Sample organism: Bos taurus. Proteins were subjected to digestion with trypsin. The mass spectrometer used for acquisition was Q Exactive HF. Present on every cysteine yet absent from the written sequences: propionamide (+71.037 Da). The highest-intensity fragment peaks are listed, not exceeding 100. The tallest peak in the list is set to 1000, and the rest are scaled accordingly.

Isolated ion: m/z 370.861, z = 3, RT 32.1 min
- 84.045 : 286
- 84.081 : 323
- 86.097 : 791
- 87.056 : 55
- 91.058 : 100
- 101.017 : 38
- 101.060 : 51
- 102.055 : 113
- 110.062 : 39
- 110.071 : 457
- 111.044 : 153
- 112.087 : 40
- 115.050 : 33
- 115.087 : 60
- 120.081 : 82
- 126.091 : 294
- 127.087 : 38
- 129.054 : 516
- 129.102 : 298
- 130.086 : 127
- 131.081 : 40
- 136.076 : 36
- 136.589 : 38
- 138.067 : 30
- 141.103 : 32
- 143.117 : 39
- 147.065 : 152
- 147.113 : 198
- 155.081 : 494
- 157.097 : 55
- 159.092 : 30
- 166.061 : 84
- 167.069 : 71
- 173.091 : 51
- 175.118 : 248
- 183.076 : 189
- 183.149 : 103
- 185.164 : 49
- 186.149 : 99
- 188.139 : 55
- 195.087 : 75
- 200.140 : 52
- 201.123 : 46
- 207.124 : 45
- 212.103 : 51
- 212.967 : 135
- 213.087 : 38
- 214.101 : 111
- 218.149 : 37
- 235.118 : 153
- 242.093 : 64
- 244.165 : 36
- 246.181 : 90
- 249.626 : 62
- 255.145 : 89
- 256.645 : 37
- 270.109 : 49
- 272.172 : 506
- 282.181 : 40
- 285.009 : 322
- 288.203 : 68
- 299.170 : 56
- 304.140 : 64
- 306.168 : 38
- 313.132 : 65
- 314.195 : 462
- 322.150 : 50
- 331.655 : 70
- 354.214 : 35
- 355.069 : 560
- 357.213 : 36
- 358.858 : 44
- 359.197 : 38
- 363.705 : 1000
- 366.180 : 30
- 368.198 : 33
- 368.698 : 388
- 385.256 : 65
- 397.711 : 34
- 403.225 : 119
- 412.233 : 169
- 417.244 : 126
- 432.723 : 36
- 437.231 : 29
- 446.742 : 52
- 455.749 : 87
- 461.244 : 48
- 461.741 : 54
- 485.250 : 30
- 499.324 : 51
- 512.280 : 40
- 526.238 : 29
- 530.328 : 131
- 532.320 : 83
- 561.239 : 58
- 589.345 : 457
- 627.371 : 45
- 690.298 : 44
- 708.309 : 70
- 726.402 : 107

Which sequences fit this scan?
EASPHGFLPR
Probability correct: 0.99
Close rivals: none close

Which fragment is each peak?
imm E-H2O at 84.045 | imm L/I at 86.097 | a1 at 102.055 | imm H at 110.071 | imm R-NH3 at 112.087 | imm F at 120.081 | y2^2 at 136.589 | a2 at 173.091 | y1 at 175.118 | b2-H2O at 183.076 | y2-NH3 at 255.145 | b3-H2O at 270.109 | y2 at 272.172 | int. SPH-H2O at 304.140 | int. SPH at 322.150 | y6^2 at 363.705 | y3 at 385.256 | y7^2 at 412.233 | y8-H2O^2 at 446.742 | y8^2 at 455.749 | y4 at 532.320 | b6-H2O at 561.239 | y5 at 589.345 | b7-H2O at 708.309 | y6 at 726.402

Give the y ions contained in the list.
y1, y2, y3, y4, y5, y6, y7 and y8.

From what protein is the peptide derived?
Cystathionine gamma-lyase (CTH, Q58DW2), residues 5 to 14 (other genes whose proteins hold it: 1).

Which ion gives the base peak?
The peak at m/z 363.705 is assigned to y6^2, which represents the last 6 residues (HGFLPR), charge 2+.

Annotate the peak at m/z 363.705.
Peak m/z 363.705 -> y6^2: the last 6 residues (HGFLPR), charge 2+.